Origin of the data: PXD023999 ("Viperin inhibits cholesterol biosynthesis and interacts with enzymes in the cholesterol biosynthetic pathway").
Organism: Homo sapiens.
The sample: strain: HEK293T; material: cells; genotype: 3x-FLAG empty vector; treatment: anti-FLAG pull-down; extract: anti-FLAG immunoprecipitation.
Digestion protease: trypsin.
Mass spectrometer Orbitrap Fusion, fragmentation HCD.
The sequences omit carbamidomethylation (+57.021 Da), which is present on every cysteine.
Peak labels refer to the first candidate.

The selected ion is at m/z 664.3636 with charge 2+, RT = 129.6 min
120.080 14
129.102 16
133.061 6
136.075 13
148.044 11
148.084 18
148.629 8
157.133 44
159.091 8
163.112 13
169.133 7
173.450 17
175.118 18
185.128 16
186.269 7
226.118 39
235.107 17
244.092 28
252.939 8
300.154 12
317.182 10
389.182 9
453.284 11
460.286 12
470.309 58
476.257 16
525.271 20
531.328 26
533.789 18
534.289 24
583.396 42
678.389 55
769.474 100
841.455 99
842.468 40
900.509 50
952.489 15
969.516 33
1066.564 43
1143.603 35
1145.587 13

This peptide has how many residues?
Residue count: 11.

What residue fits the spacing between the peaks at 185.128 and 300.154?
For a gap of 115.026, the match is aspartate (D), with residue mass 115.027.

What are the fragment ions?
175.118 y(1), 470.309 y(4), 583.396 y(5), 769.474 y(6), 900.509 y(7), 1143.603 y(9), 185.128 b(2), 300.154 b(3), 453.284 y(4)-NH3, 157.133 a(2), 159.091 immonium W

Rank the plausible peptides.
AIDQMWLPVVR (confidence 99%)

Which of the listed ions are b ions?
b2 and b3.

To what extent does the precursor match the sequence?
The error is +0.6 ppm relative to the theoretical m/z of 664.3632.